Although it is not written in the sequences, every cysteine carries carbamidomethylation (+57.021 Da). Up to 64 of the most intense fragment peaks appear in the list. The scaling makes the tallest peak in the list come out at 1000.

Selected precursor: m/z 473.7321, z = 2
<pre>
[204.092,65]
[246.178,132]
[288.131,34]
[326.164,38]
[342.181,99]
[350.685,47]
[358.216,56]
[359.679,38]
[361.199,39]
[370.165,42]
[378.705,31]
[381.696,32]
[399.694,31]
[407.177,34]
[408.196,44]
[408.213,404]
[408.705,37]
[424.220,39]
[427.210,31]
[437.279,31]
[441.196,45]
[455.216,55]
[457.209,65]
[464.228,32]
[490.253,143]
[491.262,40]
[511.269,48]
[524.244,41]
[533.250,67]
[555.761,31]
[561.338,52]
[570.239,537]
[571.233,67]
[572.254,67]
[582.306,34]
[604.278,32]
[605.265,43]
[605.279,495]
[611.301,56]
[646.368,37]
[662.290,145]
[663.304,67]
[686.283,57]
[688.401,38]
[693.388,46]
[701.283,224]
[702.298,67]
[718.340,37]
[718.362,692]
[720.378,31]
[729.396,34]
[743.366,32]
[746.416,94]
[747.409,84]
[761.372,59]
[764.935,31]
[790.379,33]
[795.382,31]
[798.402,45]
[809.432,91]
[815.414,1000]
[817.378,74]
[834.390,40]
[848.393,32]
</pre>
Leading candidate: MPLDEDVK, 99%
PTMs: none
Precursor error: +2.0 ppm
Explained intensity: 63%
Neutral mass: 945.450 Da
Residues whose order the peaks leave open: E5-D6, V7-K8
Fragment assignments: 246.178: y2 | 342.181: b3 | 350.685: y6-H2O 2+ | 359.679: y6 2+ | 399.694: y7-NH3 2+ | 408.213: y7 2+ | 455.216: internal PLDE | 457.209: b4 | 490.253: y4 | 570.239: internal PLDED | 605.279: y5 | 701.283: b6 | 718.362: y6 | 798.402: y7-NH3 | 815.414: y7

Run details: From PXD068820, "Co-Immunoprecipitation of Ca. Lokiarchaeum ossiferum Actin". Biological source: Candidatus Lokiarchaeum ossiferum. Recorded for this sample: material: formaldehyde-crosslinked cell lysate; treatment: IgG beads (control); extract: immunoprecipitation, on-bead digest. enzyme=trypsin. Which instrument? timsTOF HT.